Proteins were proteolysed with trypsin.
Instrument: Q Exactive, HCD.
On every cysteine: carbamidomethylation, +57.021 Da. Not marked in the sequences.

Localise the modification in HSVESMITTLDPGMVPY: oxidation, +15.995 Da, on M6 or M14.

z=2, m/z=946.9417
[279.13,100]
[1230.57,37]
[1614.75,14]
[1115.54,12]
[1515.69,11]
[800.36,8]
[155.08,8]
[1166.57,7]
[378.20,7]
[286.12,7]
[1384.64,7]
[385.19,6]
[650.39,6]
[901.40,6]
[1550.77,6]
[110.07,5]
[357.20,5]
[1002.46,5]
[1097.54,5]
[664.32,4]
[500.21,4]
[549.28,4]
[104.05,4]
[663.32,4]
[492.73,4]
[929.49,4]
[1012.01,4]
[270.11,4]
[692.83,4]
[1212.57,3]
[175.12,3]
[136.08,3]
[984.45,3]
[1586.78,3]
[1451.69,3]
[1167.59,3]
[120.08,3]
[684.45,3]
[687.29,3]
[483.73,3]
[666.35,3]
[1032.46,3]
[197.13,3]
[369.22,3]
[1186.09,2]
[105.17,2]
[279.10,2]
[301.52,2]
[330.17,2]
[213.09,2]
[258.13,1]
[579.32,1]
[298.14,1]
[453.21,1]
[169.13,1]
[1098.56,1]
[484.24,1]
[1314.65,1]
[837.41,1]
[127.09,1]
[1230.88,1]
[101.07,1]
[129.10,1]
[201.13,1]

The position is M6, as in HSVESM(+15.99)ITTLDPGMVPY. M6 accounts for b7 at 800.36, b10 at 1115.54 and b11 at 1230.57, which M14 cannot do.

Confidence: high, 99%
Fragment ions:
y2 279.13
y3 378.20
y6 663.32
b4 453.21
b6 687.29
b7 800.36
b8 901.40
b9 1002.46
b10 1115.54
b11 1230.57
b12++ 664.32
b13 1384.64
b13++ 692.83
b14 1515.69
b15 1614.75
b8-CH4SO 837.41
b9-H2O 984.45
b9-H2O++ 492.73
b10-H2O 1097.54
b10-H2O++ 549.28
b11-CH4SO 1166.57
b11-H2O 1212.57
b14-CH4SO 1451.69
int PG-CO 127.09
int PG 155.08
int VP-CO 169.13
int VP 197.13
int DP 213.09
int DPG 270.11
int PGM 286.12
int PGMV 385.19
M immonium 104.05
H immonium 110.07
Y immonium 136.08